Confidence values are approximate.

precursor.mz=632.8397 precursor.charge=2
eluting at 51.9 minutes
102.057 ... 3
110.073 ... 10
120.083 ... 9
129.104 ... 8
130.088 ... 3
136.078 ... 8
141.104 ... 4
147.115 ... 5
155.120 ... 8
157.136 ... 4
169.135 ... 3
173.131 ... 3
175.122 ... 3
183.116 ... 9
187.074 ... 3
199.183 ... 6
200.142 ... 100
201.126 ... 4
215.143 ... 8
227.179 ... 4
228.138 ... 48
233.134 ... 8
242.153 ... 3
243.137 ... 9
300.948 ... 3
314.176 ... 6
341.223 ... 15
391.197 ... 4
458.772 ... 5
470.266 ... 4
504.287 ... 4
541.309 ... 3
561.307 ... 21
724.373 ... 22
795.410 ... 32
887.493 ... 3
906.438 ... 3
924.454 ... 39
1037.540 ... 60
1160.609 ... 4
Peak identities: 391.197: y_3, 504.287: y_4, 561.307: y_5, 724.373: y_6, 795.410: y_7, 924.454: y_8, 1037.540: y_9, 228.138: b_2, 341.223: b_3, 470.266: b_4, 541.309: b_5, 906.438: y_8-H2O, 200.142: a_2, 199.183: internal-IL-CO, 215.143: internal-LT, 227.179: internal-IL, 243.137: internal-LE, 314.176: internal-LEA, 102.057: E immonium, 136.078: Y immonium
Leading candidate: NILEAYGLTRD [99%]
Mods: none
Elemental formula: C55H89N15O19
Calculated mass: 1263.6459 Da
Precursor error: +15.0 ppm
Bonds covered: 7 of 10
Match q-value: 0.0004
Source protein: Endoribonuclease YbeY (rnrY, A0A1D2KAJ2)
Organism: Brochothrix thermosphacta
Measured neutral mass: 1263.665 Da
Order not shown by the fragments: N1-I2, T9-D11

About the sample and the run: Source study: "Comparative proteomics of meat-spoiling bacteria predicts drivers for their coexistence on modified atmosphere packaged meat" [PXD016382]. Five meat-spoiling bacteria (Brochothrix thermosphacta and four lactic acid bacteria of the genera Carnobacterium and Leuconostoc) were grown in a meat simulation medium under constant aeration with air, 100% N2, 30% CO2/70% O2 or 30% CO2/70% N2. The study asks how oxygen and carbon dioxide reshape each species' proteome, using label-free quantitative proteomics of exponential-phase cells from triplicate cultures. Sample conditions: material: bacterial cells; medium: meat simulation medium; time: exponential growth phase. Peptides were generated by digestion with trypsin. Recorded with HCD fragmentation (instrument: Q Exactive HF-X).